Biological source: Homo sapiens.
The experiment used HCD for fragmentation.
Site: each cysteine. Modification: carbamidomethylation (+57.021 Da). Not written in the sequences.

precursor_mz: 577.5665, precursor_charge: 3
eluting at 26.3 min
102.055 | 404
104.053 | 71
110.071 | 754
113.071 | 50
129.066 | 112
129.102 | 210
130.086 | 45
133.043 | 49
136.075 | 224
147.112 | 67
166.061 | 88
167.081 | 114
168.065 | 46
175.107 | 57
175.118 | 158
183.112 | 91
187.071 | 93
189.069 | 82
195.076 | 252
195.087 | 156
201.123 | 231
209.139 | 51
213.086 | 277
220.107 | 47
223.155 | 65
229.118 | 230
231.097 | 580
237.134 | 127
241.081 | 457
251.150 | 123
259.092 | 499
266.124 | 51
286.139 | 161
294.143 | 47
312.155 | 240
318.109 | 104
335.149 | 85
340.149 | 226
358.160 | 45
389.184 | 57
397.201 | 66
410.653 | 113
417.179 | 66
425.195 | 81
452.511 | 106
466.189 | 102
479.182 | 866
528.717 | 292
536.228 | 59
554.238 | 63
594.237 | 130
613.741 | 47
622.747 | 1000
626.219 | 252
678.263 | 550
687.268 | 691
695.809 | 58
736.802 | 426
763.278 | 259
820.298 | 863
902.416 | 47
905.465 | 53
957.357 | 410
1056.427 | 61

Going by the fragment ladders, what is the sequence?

Taking the precursor at m/z 577.5665 with its charge of 3+, we get a neutral mass of 1729.678 Da.

y fragments, read from the C-terminus, starting with one water and one proton (19.018):
y1 175.118: +156.100 = R
y2 335.149: +160.031 = C(+57.02)
y3 466.189: +131.040 = M
y4 626.219: +160.030 = C(+57.02)
y5 763.278: +137.059 = H
y6 820.298: +57.020 = G
y7 957.357: +137.059 = H
y8 1056.427: +99.070 = V
Mass difference, last y ion to MH+: 674.26 = residues not identified by this step

Stepping through the b ions from the N-terminus, beginning from a proton (1.007):
b2 259.092: +258.085 = a gap consistent with E + E
b3 358.160: +99.068 = V

Between the cleavages of b 358.160 and y 1056.427, by the precursor mass: 317.11 = possibly M + W

These singly charged ions give only part of the sequence: <gap 258.085>V<gap 317.11>VHGHCMCR.

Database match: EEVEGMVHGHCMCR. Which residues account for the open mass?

- EE: calculated 258.085, observed 258.085
- EGM: calculated 317.105, observed 317.11
Its calculated mass is 1729.679 Da, and the precursor gives 1729.678.

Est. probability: 0.99
Fragment annotation:
622.75 y10++
479.18 y7++
820.30 y6
110.07 imm. H
687.27 y11++
231.10 a2
678.26 y11-H2O++
259.09 b2
241.08 b2-H2O
736.80 y12++
957.36 y7
102.06 a1
528.72 y8++
763.28 y5
626.22 y4
201.12 EV-CO internal
229.12 EV internal
340.15 b3-H2O
286.14 VEG internal
175.12 y1
195.09 HG internal
594.24 y9++
237.13 VH internal
410.65 y6++
318.11 EGM internal
466.19 y3
187.07 EG internal
335.15 y2
189.07 GM internal
425.20 GMVH internal
104.05 imm. M
417.18 VEGM internal
1056.43 y8
209.14 VH-CO internal
133.04 imm. C(cam)
358.16 b3